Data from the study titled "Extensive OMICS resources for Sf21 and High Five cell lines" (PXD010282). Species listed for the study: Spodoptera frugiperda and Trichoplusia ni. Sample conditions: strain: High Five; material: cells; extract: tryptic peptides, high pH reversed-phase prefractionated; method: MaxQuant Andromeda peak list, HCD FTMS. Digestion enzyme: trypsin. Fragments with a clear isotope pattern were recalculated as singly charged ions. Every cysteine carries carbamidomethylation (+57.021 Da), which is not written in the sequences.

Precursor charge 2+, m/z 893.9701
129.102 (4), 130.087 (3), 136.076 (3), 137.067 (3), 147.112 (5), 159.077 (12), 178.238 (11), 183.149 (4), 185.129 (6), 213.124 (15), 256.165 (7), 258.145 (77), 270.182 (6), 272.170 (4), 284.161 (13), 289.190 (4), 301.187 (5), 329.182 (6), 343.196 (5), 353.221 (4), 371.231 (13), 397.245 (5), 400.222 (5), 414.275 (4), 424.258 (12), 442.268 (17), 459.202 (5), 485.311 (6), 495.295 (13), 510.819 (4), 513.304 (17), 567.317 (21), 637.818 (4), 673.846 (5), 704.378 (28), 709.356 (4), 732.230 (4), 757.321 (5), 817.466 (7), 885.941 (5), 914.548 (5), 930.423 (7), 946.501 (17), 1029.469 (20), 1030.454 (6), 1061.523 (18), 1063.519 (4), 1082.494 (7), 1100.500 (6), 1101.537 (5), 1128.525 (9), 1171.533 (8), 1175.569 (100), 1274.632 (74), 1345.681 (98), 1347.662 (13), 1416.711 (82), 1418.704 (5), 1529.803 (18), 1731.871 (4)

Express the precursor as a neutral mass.
1785.926 Da, the result of (m/z minus 1.00728) times 2.

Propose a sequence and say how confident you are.
TGVLAAVNDELHSYAVK (0.99)

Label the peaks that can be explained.
129.102 (y1-H2O) | 130.087 (y1-NH3) | 136.076 (imm Y) | 147.112 (y1) | 159.077 (b2) | 185.129 (internal LA) | 256.165 (internal LAA) | 258.145 (b3) | 270.182 (internal GVL) | 353.221 (b4-H2O) | 371.231 (b4) | 414.275 (a5) | 424.258 (b5-H2O) | 442.268 (b5) | 459.202 (internal HSYA) | 485.311 (a6) | 495.295 (b6-H2O) | 513.304 (b6) | 567.317 (y5) | 637.818 (y11²⁺) | 704.378 (y6) | 817.466 (y7) | 946.501 (y8) | 1061.523 (y9) | 1175.569 (y10) | 1274.632 (y11) | 1345.681 (y12) | 1416.711 (y13) | 1529.803 (y14)

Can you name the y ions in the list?
y1, y5, y6, y7, y8, y9, y10, y11, y12, y13 and y14.